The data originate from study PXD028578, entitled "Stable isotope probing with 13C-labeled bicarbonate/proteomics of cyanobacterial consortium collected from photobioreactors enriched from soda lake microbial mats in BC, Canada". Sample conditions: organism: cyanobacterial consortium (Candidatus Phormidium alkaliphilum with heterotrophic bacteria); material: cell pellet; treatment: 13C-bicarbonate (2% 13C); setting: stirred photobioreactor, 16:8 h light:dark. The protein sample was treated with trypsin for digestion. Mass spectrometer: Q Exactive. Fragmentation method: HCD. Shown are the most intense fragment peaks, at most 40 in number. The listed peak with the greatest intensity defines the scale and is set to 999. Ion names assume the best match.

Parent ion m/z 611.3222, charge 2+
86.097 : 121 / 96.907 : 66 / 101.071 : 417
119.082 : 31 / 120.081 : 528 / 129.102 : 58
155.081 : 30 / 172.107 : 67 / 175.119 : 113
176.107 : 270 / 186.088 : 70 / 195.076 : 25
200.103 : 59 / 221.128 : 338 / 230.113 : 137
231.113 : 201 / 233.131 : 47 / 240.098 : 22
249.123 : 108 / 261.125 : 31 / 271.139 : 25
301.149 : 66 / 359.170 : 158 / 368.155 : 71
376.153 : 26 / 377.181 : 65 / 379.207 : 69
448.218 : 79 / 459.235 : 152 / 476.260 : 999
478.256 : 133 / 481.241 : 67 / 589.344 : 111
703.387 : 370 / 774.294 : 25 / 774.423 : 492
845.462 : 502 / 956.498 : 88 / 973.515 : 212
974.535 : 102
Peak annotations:
L/I immonium	86.097
Q immonium	101.071
F immonium	120.081
int. PG	155.081
int. QA-28	172.107
y1	175.119
int. AN	186.088
int. QA	200.103
a2	221.128
int. TQ	230.113
b2-18	231.113
b2	249.123
int. QAA	271.139
int. TQA	301.149
b3-18	359.170
b3	377.181
y3	379.207
b4	448.218
y4-17	459.235
y4	476.260
y5	589.344
y6	703.387
y7	774.423
y8	845.462
y9-17	956.498
y9	973.515
Assignment: FTQAANIPGFR
Certainty: high
Modifications: none | Molecular formula: C56H84N16O15 | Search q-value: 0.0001 | Measured neutral mass: 1220.630 Da